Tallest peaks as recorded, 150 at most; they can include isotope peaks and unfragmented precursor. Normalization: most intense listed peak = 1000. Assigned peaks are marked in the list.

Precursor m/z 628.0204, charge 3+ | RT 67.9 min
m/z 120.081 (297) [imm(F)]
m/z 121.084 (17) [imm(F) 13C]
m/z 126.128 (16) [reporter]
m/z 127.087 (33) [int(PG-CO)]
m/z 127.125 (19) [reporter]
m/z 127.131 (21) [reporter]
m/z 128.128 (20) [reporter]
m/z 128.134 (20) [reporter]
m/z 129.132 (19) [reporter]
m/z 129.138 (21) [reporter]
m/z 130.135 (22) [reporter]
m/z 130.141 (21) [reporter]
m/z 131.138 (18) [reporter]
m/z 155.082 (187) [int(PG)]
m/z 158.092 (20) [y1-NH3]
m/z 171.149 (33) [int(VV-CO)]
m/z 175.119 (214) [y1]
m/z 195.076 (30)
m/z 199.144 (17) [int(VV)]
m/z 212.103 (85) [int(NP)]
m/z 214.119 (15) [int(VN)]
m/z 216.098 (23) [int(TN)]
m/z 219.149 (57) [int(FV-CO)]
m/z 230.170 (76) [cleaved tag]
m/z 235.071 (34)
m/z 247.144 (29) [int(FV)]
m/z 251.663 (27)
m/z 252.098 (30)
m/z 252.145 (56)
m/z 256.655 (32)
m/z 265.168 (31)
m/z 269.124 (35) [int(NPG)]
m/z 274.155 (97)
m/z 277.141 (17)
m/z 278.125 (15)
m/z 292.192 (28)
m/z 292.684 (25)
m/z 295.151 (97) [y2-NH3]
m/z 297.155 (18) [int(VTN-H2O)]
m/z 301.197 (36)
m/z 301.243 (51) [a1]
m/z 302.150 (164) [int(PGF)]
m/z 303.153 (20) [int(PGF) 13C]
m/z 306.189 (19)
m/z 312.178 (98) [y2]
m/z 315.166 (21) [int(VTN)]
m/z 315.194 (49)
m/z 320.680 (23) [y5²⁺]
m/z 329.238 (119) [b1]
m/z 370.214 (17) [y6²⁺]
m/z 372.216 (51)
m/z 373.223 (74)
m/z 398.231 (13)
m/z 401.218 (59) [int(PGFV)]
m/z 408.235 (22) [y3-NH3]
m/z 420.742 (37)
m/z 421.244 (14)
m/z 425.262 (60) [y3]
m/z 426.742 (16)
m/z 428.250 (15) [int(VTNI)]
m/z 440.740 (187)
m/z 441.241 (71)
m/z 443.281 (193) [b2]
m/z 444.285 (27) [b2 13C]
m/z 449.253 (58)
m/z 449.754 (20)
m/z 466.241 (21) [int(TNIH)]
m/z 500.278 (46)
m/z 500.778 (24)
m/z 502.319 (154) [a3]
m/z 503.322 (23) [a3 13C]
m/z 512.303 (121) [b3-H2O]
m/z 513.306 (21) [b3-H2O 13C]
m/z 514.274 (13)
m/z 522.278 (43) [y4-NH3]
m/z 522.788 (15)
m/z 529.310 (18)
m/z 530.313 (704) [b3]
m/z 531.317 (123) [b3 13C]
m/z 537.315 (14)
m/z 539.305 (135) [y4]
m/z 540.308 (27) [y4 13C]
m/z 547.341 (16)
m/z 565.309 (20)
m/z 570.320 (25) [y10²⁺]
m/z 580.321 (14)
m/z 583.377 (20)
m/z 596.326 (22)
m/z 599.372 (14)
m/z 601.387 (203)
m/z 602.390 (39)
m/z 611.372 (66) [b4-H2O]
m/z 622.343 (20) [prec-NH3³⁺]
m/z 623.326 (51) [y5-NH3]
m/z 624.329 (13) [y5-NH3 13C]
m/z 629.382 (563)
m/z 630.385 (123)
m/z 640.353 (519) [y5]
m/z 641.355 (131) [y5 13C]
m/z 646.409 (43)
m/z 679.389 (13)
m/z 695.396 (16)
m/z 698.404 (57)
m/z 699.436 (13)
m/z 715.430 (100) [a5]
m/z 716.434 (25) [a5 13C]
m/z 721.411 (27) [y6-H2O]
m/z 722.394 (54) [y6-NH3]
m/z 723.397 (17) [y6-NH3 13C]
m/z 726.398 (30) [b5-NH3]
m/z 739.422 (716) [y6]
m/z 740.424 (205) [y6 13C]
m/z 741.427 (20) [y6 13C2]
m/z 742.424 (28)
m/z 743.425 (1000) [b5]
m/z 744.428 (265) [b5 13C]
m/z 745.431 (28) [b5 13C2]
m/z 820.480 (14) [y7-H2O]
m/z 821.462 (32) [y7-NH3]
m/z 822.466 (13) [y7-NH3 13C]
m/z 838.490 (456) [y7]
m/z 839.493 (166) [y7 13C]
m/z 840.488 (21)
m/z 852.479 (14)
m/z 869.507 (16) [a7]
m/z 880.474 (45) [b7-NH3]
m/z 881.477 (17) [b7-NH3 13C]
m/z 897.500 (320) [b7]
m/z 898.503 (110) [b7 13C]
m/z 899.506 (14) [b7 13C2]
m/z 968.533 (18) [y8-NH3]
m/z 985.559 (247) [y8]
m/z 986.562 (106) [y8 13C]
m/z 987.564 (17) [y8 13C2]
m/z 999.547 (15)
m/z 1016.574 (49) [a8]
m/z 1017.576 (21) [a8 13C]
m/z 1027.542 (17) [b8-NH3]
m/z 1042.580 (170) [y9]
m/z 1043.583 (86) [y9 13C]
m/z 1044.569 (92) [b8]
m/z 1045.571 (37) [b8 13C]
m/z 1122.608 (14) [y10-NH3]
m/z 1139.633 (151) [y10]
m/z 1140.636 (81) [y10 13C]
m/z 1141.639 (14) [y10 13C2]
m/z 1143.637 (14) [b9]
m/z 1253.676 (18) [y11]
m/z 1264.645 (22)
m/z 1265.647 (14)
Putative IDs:
- (tmt)-VNSVNPGFVVTNIHR, probability 0.99
Modifications: a TMT 6/10/11-plex tag on the N-terminus; Monoisotopic mass: 1881.0424 Da; Error: -1.6 ppm; Intensity explained: 79%; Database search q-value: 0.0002; Observed mass: 1881.039 Da; Stretches of unproven order: none

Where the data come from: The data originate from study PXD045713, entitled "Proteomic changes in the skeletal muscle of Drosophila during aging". Sample organism: Drosophila melanogaster. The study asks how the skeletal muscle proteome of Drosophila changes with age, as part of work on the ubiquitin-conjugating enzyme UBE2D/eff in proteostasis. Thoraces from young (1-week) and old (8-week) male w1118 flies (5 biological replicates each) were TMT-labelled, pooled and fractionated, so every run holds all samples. Conditions of this sample: run type: fraction series; strain: w1118; material: thorax (skeletal muscle), male; mixed conditions: age 1 week and 8 weeks; fraction: 1. Proteins were digested with trypsin. The measurements used Orbitrap Fusion as the mass spectrometer and HCD for fragmentation.